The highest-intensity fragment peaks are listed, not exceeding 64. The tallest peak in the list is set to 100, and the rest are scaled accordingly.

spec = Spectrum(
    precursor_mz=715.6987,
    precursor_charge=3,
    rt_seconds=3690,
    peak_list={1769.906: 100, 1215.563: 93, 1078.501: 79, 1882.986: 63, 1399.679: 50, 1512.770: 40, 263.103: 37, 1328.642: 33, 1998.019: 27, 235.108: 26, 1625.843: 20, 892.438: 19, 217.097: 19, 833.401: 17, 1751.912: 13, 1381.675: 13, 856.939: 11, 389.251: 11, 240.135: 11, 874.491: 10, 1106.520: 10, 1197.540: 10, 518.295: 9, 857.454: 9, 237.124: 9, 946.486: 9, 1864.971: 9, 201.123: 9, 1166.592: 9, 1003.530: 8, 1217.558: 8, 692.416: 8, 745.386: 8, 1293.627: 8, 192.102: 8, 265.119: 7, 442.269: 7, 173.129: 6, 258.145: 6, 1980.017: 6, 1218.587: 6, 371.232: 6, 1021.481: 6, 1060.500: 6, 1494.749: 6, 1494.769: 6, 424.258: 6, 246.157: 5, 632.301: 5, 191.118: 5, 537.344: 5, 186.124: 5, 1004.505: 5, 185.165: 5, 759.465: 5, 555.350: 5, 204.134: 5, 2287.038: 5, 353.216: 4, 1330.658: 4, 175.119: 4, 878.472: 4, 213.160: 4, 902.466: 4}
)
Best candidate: FDLGSLLALHGEGSTEEK[Carbamidomethyl]GK [fair, 65%]; or FDLGSLLALHGEGSTEEKGK[Carbamidomethyl] [speculative, 5%]
Measured neutral mass: 2144.074 Da
Ions assigned (first sequence): 173.129 internal SL-CO, 186.124 y(2)-H2O, 201.123 internal SL, 204.134 y(2), 235.108 a(2), 240.135 internal LGS-H2O, 258.145 internal LGS, 263.103 b(2), 371.232 internal LGSL, 389.251 y(3), 518.295 y(4), 856.939 y(16)^2+, 892.438 y(8), 1021.481 y(9), 1060.500 y(10)-H2O, 1078.501 y(10), 1197.540 y(11)-H2O, 1215.563 y(11), 1328.642 y(12), 1381.675 y(13)-H2O, 1399.679 y(13), 1494.749 y(14)-H2O, 1512.770 y(14), 1625.843 y(15), 1769.906 y(17), 1864.971 y(18)-H2O, 1882.986 y(18), 1980.017 y(19)-H2O, 1998.019 y(19)

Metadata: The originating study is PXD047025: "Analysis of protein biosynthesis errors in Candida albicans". Organism(s): Candida albicans. Recorded for this sample: strain: T0; genotype: wild type; material: cells; medium: YPD; time: exponential phase (OD 1.0-1.5). Proteins were subjected to digestion with trypsin. These spectra were measured on Q Exactive.